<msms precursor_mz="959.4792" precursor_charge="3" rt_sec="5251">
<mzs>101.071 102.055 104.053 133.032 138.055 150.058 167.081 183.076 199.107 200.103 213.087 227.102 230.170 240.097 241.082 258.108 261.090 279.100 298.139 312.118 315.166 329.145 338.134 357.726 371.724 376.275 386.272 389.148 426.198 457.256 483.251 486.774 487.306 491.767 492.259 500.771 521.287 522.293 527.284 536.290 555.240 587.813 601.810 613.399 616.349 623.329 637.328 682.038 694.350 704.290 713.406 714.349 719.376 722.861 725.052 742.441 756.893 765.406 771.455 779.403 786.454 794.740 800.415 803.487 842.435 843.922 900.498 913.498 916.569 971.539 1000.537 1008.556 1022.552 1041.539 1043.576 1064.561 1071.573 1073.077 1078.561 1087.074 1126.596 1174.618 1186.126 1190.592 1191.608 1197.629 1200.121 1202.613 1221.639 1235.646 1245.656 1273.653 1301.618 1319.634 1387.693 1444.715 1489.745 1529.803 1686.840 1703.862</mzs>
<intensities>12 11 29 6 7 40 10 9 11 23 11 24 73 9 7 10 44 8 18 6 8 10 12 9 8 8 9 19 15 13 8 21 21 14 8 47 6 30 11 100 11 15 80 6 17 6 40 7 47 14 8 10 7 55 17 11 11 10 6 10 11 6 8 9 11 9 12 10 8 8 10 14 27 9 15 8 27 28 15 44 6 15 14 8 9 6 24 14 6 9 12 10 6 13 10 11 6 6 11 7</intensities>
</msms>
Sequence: (tmt)-RLNEGNSAMANGIEK(tmt)EPEAQEM (very high, 99%)
Modified residues: a TMT 6/10/11-plex tag on the N-terminus and a TMT 6/10/11-plex tag on K15 | Elemental formula: C113[13C]8H200N32[15N]2O42S2 | Monoisotopic mass: 2875.4210 Da | Error: -1.8 ppm | Protein: Septin-9 (Septin9, Q80UG5) | Order not fixed by the main ion series: L2-N3, G5-N6, P17-E18
Annotated peaks:
101.071 immonium Q
102.055 immonium E
104.053 immonium M
150.058 y1
199.107 int EP-CO
200.103 int AQ
227.102 int EP
230.170 intact tag
240.097 int QE-H2O
258.108 int QE
261.090 y2-H2O
279.100 y2
298.139 int PEA
329.145 int EAQ
371.724 b4++
386.272 b1
389.148 y3-H2O
426.198 int PEAQ
457.256 b6++
487.306 int EK(tmt)
491.767 b7-H2O++
492.259 b7-NH3++
500.771 b7++
527.284 b8-H2O++
536.290 b8++
555.240 int PEAQE
601.810 b9++
613.399 b3
616.349 int EK(tmt)E
637.328 b10++
694.350 b11++
704.290 y6
713.406 int EK(tmt)EP
714.349 b12-NH3++
722.861 b12++
742.441 b4
779.403 b13++
843.922 b14++
913.498 b6
1000.537 b7
1022.552 b15++
1043.576 a8
1071.573 b8
1078.561 b16-NH3++
1087.074 b16++
1126.596 b17-H2O++
1174.618 a9
1190.592 y8
1191.608 b18-NH3++
1200.121 b18++
1202.613 b9
1235.646 b19++
1245.656 a10
1273.653 b10
1301.618 y9-H2O
1319.634 y9
1387.693 b11
1444.715 b12
1489.745 y11
1686.840 b14

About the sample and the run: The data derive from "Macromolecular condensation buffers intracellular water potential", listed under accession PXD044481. The sample was obtained from Mus musculus. Experimental condition: material: primary lung fibroblasts; tmt channels: control, hypoosmotic, hyperosmotic, low temperature, high temperature (duplicates) mixed in one run. Cleavage enzyme: trypsin. Spectra were acquired by HCD fragmentation; the instrument was Q Exactive.